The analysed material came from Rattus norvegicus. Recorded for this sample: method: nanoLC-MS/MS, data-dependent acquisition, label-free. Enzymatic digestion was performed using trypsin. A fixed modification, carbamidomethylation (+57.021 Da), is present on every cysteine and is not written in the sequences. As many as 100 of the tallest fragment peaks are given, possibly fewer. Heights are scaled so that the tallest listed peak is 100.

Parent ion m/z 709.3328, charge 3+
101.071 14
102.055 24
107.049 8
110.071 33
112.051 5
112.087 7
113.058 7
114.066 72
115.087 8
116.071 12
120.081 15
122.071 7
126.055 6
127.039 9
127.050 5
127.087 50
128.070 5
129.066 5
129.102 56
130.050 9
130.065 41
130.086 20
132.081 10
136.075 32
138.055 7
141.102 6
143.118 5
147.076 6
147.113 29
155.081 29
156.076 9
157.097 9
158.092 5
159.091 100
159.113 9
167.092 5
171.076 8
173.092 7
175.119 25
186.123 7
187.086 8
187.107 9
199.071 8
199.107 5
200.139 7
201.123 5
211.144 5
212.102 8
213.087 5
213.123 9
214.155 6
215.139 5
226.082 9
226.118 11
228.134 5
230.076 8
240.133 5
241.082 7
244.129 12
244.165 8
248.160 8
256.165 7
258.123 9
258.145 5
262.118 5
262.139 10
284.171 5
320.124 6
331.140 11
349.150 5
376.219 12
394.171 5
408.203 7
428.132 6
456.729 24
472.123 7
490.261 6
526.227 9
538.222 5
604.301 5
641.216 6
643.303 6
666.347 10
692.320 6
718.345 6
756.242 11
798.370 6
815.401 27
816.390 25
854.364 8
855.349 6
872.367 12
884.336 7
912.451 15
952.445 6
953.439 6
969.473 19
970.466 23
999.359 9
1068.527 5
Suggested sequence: ENGKDVNDWVGPPNNNGATK [near certain]
Theoretical neutral mass: 2124.9825 Da
Error: -2.8 ppm
Matched intensity: 35%
Backbone bonds with an ion: 11 of 19
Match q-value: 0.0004
Order not shown by the fragments: E1-V6, N7-D8, W9-V10, G17-A18
Fragment annotation:
147.113 → y1
248.160 → y2
376.219 → y4
490.261 → y5
604.301 → y6
718.345 → y7
815.401 → y8
408.203 → y8^2+
912.451 → y9
456.729 → y9^2+
969.473 → y10
643.303 → b6
872.367 → b8
129.102 → y1-H2O
130.086 → y1-NH3
116.071 → y2-NH3^2+
798.370 → y8-NH3
952.445 → y10-NH3
226.082 → b2-H2O
526.227 → b5-H2O
854.364 → b8-H2O
855.349 → b8-NH3
102.055 → a1
159.091 → imm W
953.439 → y10-NH3 iso1